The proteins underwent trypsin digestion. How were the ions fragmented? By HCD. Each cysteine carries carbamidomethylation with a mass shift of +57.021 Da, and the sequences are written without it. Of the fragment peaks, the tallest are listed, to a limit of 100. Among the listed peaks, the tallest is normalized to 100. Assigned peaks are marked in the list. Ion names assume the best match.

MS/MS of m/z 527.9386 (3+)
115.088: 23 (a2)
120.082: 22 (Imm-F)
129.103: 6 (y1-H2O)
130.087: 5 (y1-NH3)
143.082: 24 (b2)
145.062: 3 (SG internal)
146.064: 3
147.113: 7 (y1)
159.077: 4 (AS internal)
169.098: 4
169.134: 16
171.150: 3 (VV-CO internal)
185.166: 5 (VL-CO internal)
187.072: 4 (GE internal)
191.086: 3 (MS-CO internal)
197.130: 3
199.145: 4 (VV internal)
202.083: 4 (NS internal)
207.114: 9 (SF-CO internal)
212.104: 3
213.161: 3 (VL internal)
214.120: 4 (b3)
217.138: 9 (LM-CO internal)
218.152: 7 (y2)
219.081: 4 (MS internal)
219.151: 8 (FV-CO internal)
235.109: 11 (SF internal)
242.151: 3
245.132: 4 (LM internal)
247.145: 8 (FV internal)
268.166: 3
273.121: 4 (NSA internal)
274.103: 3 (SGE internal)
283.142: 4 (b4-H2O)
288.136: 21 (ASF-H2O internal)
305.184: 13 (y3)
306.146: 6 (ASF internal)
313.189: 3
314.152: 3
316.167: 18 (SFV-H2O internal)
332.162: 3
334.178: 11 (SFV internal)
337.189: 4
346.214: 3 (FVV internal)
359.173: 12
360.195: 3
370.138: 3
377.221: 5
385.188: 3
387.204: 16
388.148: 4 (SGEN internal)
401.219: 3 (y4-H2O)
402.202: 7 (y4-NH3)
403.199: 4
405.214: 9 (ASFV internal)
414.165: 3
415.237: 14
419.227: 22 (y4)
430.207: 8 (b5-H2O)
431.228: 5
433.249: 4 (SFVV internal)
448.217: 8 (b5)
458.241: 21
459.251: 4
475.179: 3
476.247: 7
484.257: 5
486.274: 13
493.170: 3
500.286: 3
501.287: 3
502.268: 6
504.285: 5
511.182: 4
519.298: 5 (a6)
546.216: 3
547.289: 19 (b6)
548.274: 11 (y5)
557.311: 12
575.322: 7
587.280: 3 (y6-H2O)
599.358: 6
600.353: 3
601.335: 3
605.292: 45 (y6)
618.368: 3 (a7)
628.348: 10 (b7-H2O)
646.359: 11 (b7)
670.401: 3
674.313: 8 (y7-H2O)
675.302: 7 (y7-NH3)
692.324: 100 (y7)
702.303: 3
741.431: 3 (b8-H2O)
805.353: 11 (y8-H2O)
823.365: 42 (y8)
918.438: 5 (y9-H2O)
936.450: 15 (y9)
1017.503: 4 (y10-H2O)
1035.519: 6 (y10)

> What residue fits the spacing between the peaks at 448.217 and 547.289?
Measured gap 99.072 versus residue mass 99.068: a match to valine (V).

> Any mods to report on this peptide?
No.

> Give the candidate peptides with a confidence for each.
1. AAASFVVLMSGENSAK: 99%

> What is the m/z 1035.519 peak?
m/z 1035.519 corresponds to y10, i.e. the last 10 residues (VLMSGENSAK), charge 1+.

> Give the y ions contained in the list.
y1, y2, y3, y4, y5, y6, y7, y8, y9 and y10.

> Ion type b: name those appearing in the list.
b2, b3, b5, b6 and b7.